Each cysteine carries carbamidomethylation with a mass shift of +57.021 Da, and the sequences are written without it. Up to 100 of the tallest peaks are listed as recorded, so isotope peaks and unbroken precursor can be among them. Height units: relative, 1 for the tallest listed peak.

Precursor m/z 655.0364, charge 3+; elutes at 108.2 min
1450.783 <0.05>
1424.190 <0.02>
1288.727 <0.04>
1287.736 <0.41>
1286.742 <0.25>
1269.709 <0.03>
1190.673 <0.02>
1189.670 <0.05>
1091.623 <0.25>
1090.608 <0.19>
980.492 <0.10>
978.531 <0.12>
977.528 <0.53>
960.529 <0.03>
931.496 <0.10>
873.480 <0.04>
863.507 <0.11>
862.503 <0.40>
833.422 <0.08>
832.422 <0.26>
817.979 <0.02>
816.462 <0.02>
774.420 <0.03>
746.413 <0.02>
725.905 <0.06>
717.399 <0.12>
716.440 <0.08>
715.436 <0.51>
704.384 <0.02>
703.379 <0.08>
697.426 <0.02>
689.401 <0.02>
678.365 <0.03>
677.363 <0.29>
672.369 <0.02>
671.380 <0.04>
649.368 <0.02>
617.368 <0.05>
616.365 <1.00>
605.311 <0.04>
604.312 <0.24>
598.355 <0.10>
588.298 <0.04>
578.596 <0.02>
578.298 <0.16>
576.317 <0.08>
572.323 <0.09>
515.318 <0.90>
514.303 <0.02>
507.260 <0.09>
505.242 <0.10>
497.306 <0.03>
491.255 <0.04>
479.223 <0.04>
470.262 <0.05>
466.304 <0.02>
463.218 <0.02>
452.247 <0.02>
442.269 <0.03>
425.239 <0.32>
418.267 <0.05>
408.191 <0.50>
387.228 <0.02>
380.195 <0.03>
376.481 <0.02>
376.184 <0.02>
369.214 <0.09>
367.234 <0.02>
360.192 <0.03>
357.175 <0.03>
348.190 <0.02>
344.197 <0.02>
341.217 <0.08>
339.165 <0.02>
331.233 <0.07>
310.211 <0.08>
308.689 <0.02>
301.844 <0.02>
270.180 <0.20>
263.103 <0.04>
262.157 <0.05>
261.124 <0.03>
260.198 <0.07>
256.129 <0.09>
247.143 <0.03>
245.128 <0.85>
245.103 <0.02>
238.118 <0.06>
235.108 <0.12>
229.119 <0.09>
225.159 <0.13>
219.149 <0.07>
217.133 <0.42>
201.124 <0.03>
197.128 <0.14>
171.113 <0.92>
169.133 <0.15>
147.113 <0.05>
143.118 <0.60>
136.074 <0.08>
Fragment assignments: 147.113 [y1 +K], 260.198 [y2 +L], 331.233 [y3 +A], 418.267 [y4 +S], 515.318 [y5 +P], 616.365 [y6 +T], 308.689 [y6^2], 715.436 [y7 +V], 862.503 [y8 +F], 977.528 [y9 +D], 1090.608 [y10 +L], 1189.670 [y11 +V], 1286.742 [y12 +P], 171.113 [b2 +AV], 270.180 [b3 +V], 367.234 [b4 +P], 514.303 [b5 +F], 677.363 [b6 +Y], 774.420 [b7 +P], 873.480 [b8 +V], 201.124 [y4-NH3^2], 497.306 [y5-H2O], 598.355 [y6-H2O], 697.426 [y7-H2O], 1269.709 [y12-NH3], 143.118 [a2], 649.368 [precursor-NH3^3], 169.133 [int. VP-CO], 197.128 [int. VP], 217.133 [int. PF-CO], 219.149 [int. FV-CO], 229.119 [int. LD], 235.108 [int. DF-CO], 238.118 [int. PSA-H2O], 245.128 [int. PF], 247.143 [int. FV], 256.129 [int. PSA], 261.124 [int. YP], 263.103 [int. DF], 310.211 [int. PVL], 344.197 [int. VPF], 348.190 [int. FVT], 357.175 [int. TPSA], 360.192 [int. YPV], 369.214 [int. PSAL], 376.184 [int. LDF], 408.191 [int. PFY], 425.239 [int. PVLD], 463.218 [int. DFVT], 505.242 [int. PFYP], 507.260 [int. VPFY], 604.312 [int. PFYPV], 671.380 [int. PVLDFV], 717.399 [int. PFYPVL], 136.074 [Imm-Y], 605.311 [int. PFYPV 13C], 617.368 [y6 13C], 678.365 [b6 13C], 716.440 [y7 13C], 863.507 [y8 13C], 978.531 [y9 13C], 1190.673 [y11 13C]
Sequence: AVVPFYPVLDFVTPSALK [0.99]
Modified residues: none; Molecular formula: C97H147N19O24; Share of listed intensity explained: 80%; Bond coverage: 16 of 17; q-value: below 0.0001; Protein's organism: Sordaria macrospora

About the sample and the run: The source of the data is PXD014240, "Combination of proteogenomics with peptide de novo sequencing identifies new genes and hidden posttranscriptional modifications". The biological source of the sample is Sordaria macrospora. The sample: strain: R19027 (wild type); genotype: wild type; genome: PRJNA391581; material: mycelium; time: 7 days; medium: BMM liquid medium; method: trypsin digestion, pH 8. The proteins underwent trypsin digestion.